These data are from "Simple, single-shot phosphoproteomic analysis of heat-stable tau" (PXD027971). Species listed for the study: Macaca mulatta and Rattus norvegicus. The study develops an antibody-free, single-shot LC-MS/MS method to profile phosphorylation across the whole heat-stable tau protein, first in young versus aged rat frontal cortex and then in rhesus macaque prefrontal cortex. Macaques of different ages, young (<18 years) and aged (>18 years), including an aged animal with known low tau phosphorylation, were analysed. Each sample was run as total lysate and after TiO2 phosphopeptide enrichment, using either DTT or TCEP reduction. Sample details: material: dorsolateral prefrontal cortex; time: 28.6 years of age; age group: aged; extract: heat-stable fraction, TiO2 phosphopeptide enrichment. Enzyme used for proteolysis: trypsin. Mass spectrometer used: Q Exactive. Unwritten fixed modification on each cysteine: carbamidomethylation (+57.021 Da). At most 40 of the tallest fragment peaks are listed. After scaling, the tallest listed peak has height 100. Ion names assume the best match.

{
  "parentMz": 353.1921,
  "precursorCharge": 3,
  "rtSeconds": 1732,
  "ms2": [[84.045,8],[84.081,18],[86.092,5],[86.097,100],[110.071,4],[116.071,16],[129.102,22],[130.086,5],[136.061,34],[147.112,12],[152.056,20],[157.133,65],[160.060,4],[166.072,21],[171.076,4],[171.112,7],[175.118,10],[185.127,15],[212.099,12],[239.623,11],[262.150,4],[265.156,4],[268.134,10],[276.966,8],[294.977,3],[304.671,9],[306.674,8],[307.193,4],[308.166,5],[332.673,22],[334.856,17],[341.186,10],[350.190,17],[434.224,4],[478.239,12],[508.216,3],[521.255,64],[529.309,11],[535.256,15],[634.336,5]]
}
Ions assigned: 175.118 is y1 +R, 478.239 is y4 +TMA, 239.623 is y4²⁺, 535.256 is y5 +G, 268.134 is y5²⁺, 262.150 is b5²⁺, 341.186 is b7²⁺ +GT, 332.673 is b7-NH3²⁺, 84.081 is immonium K-NH3, 110.071 is immonium H
Peptide call: SKVHAGTMAR
Confidence in the match: 50%
Could also be: QAERGARGGR [5%]; anything else [45%]
Another sequence also explains some of the peaks.